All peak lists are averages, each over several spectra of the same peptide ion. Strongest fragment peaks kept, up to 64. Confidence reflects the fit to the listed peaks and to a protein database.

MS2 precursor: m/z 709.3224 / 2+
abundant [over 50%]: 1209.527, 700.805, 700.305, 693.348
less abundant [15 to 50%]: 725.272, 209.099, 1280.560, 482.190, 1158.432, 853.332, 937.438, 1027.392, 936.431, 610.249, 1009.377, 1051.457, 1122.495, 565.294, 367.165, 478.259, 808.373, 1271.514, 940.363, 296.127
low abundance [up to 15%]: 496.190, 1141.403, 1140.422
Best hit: HASADQDQSSMLK, very high, 99%
PTMs: none; Molecular formula: C56H92N18O23S; Calculated monoisotopic mass: 1416.6303 Da
Ions assigned: 478.259 y_4 | 565.294 y_5 | 693.348 y_6 | 808.373 y_7 | 936.431 y_8 | 1051.457 y_9 | 1122.495 y_10 | 1209.527 y_11 | 1280.560 y_12 | 209.099 b_2 | 296.127 b_3 | 367.165 b_4 | 482.190 b_5 | 610.249 b_6 | 725.272 b_7 | 853.332 b_8 | 940.363 b_9 | 1027.392 b_10 | 1158.432 b_11 | 1271.514 b_12 | 1009.377 b_10-H2O | 1140.422 b_11-H2O | 1141.403 b_11-NH3 | 700.305 p-H2O²⁺ | 700.805 p-NH3²⁺ | 937.438 y_8 isotope

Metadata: Sample species: Zea mays. Peptide fragmentation: CID.